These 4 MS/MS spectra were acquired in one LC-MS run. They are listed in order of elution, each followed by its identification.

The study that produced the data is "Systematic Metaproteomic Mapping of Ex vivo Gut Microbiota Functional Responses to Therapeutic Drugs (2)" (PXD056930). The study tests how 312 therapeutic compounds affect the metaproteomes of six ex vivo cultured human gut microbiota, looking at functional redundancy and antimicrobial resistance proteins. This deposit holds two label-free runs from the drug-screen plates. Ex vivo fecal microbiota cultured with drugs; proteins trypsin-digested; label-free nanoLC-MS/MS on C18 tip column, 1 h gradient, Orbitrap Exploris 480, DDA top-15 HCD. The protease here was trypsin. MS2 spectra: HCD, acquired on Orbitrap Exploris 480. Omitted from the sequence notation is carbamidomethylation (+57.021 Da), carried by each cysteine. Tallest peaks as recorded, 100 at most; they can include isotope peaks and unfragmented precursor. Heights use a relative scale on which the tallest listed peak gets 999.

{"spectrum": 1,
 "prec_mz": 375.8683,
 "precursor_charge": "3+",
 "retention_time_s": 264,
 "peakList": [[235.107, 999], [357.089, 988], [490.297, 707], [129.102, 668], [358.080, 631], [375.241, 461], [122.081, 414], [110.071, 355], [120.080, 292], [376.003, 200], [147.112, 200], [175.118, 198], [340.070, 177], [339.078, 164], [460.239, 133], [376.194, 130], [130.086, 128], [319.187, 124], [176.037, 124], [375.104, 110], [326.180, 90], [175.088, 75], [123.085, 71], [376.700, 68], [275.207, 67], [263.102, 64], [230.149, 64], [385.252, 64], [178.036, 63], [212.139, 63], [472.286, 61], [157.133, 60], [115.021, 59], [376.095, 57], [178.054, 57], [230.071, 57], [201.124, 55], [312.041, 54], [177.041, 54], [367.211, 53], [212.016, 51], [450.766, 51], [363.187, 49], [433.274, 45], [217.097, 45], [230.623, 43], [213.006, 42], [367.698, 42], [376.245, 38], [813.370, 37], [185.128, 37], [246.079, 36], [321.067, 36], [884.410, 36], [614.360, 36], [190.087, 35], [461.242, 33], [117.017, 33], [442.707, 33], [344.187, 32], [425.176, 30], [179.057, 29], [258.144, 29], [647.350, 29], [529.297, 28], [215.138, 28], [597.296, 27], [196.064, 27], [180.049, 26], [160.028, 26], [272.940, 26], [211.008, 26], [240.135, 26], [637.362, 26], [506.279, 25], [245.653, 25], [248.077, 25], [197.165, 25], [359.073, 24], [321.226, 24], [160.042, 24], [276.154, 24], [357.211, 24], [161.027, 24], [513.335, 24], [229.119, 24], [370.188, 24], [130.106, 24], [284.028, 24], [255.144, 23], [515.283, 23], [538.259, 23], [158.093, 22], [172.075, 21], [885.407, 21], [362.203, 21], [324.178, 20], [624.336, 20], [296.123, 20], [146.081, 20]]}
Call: KLASEHPSEK [0.90]
PTMs: none
Elemental formula: C48H80N14O17
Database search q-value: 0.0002
Precursor neutral mass: 1124.583 Da
Residues whose order the peaks leave open: K1-L2, S4-E5
Annotation: 147.11 = y1 | 276.15 = y2 | 363.19 = y3 | 460.24 = y4 | 230.62 = y4++ | 597.30 = y5 | 813.37 = y7 | 884.41 = y8 | 442.71 = y8++ | 529.30 = b5 | 129.10 = y1-H2O | 130.09 = y1-NH3 | 258.14 = y2-H2O | 370.19 = precursor-NH3+++ | 110.07 = immonium H | 130.11 = y1-H2O M+1 | 461.24 = y4 M+1 | 885.41 = y8 M+1

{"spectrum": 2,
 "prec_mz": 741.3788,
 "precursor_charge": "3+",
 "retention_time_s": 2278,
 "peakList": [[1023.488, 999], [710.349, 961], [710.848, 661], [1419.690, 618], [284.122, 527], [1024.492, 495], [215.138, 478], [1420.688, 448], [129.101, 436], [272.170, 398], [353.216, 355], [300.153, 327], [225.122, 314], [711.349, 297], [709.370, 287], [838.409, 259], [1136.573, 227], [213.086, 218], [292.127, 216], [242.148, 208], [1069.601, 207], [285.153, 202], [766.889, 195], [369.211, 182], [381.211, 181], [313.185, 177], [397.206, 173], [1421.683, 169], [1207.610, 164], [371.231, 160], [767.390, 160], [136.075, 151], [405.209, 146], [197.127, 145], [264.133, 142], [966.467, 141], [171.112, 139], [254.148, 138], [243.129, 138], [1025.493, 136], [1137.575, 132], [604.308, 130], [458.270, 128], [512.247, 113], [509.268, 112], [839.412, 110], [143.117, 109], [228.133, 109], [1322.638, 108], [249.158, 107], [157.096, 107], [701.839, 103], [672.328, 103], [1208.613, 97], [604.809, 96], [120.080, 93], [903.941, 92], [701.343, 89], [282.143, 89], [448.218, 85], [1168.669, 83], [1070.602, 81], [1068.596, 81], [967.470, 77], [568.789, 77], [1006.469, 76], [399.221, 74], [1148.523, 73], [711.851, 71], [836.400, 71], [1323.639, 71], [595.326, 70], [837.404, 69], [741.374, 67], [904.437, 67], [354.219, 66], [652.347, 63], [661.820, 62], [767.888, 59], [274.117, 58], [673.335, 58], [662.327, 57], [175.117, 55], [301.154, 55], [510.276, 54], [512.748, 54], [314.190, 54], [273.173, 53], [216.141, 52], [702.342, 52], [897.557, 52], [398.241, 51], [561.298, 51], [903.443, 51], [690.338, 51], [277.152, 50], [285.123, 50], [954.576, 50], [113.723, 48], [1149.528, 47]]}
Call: ELGVQYLPDAIGQEGGHSVPR [0.99]
PTMs: none
Elemental formula: C97H152N28O32
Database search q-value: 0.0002
Precursor neutral mass: 2221.115 Da
Residues whose order the peaks leave open: E1-L2, Q5-Y6, S18-V19
Annotation: 175.12 = y1 | 272.17 = y2 | 458.27 = y4 | 595.33 = y5 | 652.35 = y6 | 709.37 = y7 | 838.41 = y8 | 966.47 = y9 | 1023.49 = y10 | 512.25 = y10++ | 1136.57 = y11 | 568.79 = y11++ | 1207.61 = y12 | 604.31 = y12++ | 1322.64 = y13 | 661.82 = y13++ | 1419.69 = y14 | 710.35 = y14++ | 766.89 = y15++ | 243.13 = b2 | 300.15 = b3 | 399.22 = b4 | 690.34 = b6 | 1006.47 = y10-NH3 | 701.34 = y14-H2O++ | 701.84 = y14-NH3++ | 903.44 = y17-H2O++ | 903.94 = y17-NH3++ | 225.12 = b2-H2O | 282.14 = b3-H2O | 381.21 = b4-H2O | 509.27 = b5-H2O | 672.33 = b6-H2O | 215.14 = a2 | 741.37 = precursor+++ | 129.10 = internal GV-CO | 143.12 = internal LG-CO | 157.10 = internal GV | 171.11 = internal LG | 197.13 = internal VP | 213.09 = internal PD | 228.13 = internal VQ | 242.15 = internal AIG | 249.16 = internal YL-CO | 264.13 = internal QY-CO | 277.15 = internal YL | 284.12 = internal PDA | 285.15 = internal GVQ | 292.13 = internal QY | 397.21 = internal LPDA | 405.21 = internal QYL | 448.22 = internal GVQY | 136.08 = immonium Y | 216.14 = a2 M+1 | 273.17 = y2 M+1 | 285.12 = internal PDA M+1 | 301.15 = b3 M+1 | 510.28 = b5-H2O M+1 | 512.75 = y10++ M+1 | 604.81 = y12++ M+1 | 662.33 = y13++ M+1 | 673.34 = b6-H2O M+1 | 702.34 = y14-NH3++ M+1 | 710.85 = y14++ M+1 | 711.35 = y14++ M+2 | 711.85 = y14++ M+3 | 767.39 = y15++ M+1 | 767.89 = y15++ M+2 | 839.41 = y8 M+1 | 904.44 = y17-NH3++ M+1 | 967.47 = y9 M+1 | 1024.49 = y10 M+1 | 1025.49 = y10 M+2 | 1137.58 = y11 M+1 | 1208.61 = y12 M+1 | 1323.64 = y13 M+1 | 1420.69 = y14 M+1 | 1421.68 = y14 M+2

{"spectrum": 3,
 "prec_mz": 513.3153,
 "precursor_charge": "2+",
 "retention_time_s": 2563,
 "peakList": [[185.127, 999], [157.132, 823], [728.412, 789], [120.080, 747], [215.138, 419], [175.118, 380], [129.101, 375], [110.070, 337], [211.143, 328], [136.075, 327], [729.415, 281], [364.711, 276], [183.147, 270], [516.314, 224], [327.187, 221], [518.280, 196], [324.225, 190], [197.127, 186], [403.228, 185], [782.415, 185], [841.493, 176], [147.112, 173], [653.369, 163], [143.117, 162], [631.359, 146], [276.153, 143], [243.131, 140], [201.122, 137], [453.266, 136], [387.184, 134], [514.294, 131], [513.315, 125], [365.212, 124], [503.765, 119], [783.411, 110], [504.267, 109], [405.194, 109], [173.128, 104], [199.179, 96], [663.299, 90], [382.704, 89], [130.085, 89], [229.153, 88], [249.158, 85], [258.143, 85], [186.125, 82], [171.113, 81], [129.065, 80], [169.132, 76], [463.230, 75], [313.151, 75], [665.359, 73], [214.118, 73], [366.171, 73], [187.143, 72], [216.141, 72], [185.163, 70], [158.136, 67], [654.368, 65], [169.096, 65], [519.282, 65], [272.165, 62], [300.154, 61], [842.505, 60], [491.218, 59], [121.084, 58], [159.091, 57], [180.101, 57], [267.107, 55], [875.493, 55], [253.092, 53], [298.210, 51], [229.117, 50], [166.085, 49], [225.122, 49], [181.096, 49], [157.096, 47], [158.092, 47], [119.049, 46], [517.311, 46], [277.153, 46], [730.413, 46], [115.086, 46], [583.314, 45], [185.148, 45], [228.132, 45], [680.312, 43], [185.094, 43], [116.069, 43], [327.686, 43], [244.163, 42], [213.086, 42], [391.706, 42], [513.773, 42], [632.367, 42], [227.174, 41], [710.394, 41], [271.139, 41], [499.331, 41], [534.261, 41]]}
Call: ALLPLLEEK [0.99]
PTMs: none
Elemental formula: C48H84N10O14
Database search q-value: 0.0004
Precursor neutral mass: 1024.616 Da
Residues whose order the peaks leave open: A1-L2
Annotation: 147.11 = y1 | 276.15 = y2 | 405.19 = y3 | 518.28 = y4 | 631.36 = y5 | 728.41 = y6 | 364.71 = y6++ | 841.49 = y7 | 185.13 = b2 | 298.21 = b3 | 129.10 = y1-H2O | 130.09 = y1-NH3 | 258.14 = y2-H2O | 387.18 = y3-H2O | 157.13 = a2 | 513.32 = precursor++ | 324.23 = internal LLP | 453.27 = internal PLLE | 158.14 = a2 M+1 | 365.21 = y6++ M+1 | 519.28 = y4 M+1 | 632.37 = y5 M+1 | 729.42 = y6 M+1 | 730.41 = y6 M+2

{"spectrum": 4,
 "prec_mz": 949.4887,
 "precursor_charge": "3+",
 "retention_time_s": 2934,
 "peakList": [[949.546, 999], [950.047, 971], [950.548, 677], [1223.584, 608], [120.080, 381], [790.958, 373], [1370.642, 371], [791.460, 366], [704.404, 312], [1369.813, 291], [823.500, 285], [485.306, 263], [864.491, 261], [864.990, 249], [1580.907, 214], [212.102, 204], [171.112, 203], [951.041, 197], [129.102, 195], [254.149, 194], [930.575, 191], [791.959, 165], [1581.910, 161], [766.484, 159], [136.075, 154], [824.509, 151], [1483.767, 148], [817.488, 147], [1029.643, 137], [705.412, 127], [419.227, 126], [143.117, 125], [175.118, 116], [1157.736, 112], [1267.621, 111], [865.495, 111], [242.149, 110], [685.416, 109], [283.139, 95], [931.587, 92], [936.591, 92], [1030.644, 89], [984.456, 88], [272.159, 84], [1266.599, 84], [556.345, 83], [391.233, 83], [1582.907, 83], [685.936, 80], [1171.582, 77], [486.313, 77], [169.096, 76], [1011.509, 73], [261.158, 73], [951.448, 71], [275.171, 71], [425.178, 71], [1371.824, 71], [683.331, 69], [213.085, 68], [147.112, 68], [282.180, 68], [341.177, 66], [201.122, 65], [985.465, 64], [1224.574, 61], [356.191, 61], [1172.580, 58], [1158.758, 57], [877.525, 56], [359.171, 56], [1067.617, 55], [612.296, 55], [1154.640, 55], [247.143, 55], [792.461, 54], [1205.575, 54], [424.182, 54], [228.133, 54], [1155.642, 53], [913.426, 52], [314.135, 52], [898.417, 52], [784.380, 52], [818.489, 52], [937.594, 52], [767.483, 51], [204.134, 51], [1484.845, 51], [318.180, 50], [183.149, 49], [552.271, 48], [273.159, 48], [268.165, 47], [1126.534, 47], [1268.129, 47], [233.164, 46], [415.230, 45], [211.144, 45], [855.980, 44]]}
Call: YKDIYTEAPANPDTLSMLGPIAPLAGK [0.99]
PTMs: none
Elemental formula: C129H204N30O40S
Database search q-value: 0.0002
Precursor neutral mass: 2845.444 Da
Residues whose order the peaks leave open: Y1-Y5, P9-N11, P12-L15, P20-I21, P23-L24
Annotation: 147.11 = y1 | 204.13 = y2 | 275.17 = y3 | 485.31 = y5 | 556.35 = y6 | 766.48 = y8 | 823.50 = y9 | 936.59 = y10 | 1067.62 = y11 | 1154.64 = y12 | 683.33 = b5 | 784.38 = b6 | 913.43 = b7 | 984.46 = b8 | 1266.60 = b11 | 129.10 = y1-H2O | 136.08 = immonium Y | 486.31 = y5 M+1 | 767.48 = y8 M+1 | 824.51 = y9 M+1 | 937.59 = y10 M+1 | 985.47 = b8 M+1 | 1155.64 = y12 M+1
Looks chimeric with: AVFPNPDKVLLPGLYVR (2+, m/z 949.55): 171.11 = b2 | 175.12 = y1 | 318.18 = b3 | 415.23 = b4 | 704.40 = y6 | 817.49 = y7 | 930.58 = y8 | 1029.64 = y9 | 1157.74 = y10 | 1369.81 = y12 | 1580.91 = y14